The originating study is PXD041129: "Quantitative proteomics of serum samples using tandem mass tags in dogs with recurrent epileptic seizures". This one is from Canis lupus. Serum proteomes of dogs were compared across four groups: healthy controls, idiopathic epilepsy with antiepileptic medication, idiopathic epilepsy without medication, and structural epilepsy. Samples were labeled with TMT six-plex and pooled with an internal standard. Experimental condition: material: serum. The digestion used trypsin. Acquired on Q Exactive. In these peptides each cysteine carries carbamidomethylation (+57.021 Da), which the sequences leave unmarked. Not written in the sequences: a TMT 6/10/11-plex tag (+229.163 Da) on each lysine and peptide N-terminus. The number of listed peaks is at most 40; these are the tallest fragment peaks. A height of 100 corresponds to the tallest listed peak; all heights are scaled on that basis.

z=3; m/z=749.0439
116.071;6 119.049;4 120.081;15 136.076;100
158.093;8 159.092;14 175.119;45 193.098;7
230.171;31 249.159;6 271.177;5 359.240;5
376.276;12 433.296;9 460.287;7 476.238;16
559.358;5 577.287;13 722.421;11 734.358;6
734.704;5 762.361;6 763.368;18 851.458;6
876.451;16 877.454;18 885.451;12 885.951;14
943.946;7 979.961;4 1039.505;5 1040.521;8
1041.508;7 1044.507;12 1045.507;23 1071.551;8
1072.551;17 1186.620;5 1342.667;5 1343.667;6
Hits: no peptide assigned
Neutral mass: 2244.110 Da